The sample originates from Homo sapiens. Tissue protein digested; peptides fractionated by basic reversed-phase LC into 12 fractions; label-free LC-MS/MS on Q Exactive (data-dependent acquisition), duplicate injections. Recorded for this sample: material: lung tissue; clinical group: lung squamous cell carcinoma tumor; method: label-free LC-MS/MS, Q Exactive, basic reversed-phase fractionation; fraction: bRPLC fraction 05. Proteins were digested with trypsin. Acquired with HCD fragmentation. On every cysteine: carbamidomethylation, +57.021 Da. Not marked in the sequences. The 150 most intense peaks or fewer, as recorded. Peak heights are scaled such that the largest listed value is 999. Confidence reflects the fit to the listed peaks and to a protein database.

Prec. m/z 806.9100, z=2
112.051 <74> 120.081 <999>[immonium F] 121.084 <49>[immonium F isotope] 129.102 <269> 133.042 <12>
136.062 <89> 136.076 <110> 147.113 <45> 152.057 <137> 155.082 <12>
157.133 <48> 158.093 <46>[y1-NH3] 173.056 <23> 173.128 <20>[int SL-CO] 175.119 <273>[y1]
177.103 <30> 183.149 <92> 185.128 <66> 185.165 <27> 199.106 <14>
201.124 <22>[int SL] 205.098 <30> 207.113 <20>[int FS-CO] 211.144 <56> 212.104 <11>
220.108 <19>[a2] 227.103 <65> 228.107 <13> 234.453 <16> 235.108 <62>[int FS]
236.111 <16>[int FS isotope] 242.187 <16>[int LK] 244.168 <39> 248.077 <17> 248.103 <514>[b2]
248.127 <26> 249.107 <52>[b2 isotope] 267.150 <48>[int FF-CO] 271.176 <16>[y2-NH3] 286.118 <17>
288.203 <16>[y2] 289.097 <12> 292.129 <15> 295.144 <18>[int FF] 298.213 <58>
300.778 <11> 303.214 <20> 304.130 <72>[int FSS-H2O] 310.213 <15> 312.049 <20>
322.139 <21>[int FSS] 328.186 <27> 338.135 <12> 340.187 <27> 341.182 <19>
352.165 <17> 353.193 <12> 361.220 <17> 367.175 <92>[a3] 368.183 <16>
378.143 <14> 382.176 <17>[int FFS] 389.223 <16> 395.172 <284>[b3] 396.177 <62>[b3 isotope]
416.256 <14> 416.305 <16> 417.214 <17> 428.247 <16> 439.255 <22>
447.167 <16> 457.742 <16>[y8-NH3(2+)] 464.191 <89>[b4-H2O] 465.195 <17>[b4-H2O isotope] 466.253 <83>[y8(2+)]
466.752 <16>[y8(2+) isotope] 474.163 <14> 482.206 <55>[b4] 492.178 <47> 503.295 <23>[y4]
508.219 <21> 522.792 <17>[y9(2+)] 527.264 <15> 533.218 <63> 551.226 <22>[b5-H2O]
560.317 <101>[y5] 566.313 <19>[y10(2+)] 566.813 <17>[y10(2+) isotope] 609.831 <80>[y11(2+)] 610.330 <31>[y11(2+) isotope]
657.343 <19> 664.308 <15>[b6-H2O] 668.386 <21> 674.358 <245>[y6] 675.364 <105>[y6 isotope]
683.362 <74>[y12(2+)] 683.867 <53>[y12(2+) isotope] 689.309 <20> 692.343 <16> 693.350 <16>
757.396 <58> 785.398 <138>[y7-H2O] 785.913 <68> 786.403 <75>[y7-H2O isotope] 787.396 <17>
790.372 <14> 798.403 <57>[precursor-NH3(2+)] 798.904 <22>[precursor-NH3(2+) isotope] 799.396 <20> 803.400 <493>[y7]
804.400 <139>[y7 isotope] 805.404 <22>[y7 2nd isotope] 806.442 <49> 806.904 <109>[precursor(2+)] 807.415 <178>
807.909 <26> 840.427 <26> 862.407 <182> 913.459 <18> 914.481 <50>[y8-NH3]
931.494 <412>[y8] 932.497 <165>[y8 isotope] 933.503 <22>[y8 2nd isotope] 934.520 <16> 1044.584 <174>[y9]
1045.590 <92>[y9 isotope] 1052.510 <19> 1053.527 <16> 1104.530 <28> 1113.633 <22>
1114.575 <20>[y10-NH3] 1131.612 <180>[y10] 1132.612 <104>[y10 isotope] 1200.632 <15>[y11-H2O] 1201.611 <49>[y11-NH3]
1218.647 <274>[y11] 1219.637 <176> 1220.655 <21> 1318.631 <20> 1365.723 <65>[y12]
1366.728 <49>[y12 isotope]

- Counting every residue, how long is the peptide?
  Residues: 14.

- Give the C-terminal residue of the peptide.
  R (arginine).

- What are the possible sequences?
  * [Carbamyl]-GFFSSLKENGSQLR [99%]

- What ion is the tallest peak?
  You are looking at immonium F at m/z 120.081, which corresponds to the immonium ion of phenylalanine.